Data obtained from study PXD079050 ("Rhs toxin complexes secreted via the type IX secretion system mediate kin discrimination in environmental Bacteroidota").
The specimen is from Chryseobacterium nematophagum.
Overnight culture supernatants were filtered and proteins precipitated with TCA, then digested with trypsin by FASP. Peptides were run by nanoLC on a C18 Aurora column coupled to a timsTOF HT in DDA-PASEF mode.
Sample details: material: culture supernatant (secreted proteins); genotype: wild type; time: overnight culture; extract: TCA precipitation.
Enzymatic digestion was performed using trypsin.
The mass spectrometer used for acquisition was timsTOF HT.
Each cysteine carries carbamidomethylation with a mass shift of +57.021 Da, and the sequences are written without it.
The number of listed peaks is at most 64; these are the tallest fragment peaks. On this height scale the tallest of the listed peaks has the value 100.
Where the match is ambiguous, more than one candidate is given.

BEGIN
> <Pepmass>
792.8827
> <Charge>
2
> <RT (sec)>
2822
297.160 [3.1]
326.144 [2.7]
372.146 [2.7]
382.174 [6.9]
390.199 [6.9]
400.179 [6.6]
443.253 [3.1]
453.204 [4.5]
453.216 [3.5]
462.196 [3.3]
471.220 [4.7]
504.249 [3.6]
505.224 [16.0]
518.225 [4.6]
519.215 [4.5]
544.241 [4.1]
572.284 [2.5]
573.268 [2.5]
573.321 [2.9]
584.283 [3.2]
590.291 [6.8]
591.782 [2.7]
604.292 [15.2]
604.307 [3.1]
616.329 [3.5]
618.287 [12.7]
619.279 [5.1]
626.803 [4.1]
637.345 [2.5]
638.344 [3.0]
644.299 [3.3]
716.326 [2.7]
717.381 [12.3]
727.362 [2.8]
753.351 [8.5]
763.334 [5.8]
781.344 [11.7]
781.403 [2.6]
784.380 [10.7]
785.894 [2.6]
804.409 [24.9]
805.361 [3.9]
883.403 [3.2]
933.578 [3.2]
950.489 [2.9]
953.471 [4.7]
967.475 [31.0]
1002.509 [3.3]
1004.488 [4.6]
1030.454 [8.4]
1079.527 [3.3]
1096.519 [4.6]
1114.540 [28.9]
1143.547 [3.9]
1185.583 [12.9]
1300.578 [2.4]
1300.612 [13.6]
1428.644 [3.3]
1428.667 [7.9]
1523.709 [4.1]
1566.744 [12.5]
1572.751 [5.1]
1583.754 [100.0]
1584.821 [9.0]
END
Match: GVGADAFYSLVDNEK (prob. 99%)
Molecular formula: C70H105N17O25
Calculated monoisotopic mass: 1583.7468 Da
Explained intensity: 50%
Backbone bonds with an ion: 10 of 14
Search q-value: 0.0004
Protein: T9SS C-terminal target domain-containing protein (D1632_04965, A0A3M7LFJ5)
Residues: 626-640
Termini: one end was not made by the enzyme
Residues whose order the peaks leave open: G1-V2, G3-A4, N13-K15
Fragment assignments: 382.174: b5-H2O+, 390.199: y3+, 400.179: b5+, 453.204: b6-H2O+, 471.220: b6+, 505.224: y4+, 584.283: y10-H2O++, 590.291: a7+, 604.292: y5+, 618.287: b7+, 717.381: y6+, 753.351: a8+, 763.334: b8-H2O+, 781.344: b8+, 784.380: parent-NH3++, 804.409: y7+, 967.475: y8+, 1096.519: y9-H2O+, 1114.540: y9+, 1185.583: y10+, 1300.612: y11+, 1428.667: y13+